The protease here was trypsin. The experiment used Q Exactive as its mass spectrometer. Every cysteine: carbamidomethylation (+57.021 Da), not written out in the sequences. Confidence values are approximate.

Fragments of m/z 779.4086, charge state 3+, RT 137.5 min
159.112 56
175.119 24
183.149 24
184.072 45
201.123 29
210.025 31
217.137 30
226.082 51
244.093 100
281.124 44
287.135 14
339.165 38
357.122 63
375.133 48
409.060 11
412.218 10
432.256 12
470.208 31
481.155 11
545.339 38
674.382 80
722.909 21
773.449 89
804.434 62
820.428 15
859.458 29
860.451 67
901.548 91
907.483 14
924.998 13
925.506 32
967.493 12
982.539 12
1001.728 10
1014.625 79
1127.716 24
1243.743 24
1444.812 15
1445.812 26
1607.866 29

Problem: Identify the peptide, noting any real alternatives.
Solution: ENMLLQYSDDIIKVELGSLR
Assignment confidence: near certain

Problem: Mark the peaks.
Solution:
244.093 b_2
901.548 y_8
773.449 y_7
674.382 y_6
1014.625 y_9
357.122 b_3-H2O
804.434 y_14²⁺
226.082 b_2-H2O
375.133 b_3
545.339 y_5
470.208 b_4-H2O
201.123 SL internal
1607.866 y_14
859.458 y_15-H2O²⁺
1445.812 y_13 iso1
1127.716 y_10
175.119 y_1
722.909 y_13²⁺
1444.812 y_13
924.998 y_16²⁺
432.256 y_4
481.155 YSDD internal

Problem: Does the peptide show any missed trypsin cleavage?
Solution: The peptide has 1, after K13.

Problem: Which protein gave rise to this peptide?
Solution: Pentraxin-related protein PTX3 (LOC106613249, A0A1S3T2H8), residues 78 to 97 (not unique: other genes encoding it, 1).

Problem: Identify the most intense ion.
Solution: Identity of m/z 244.093: b_2 - the first 2 residues (EN), charge 1+.

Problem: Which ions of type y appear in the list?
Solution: y1, y4, y5, y6, y7, y8, y9, y10, y13, y14 and y16.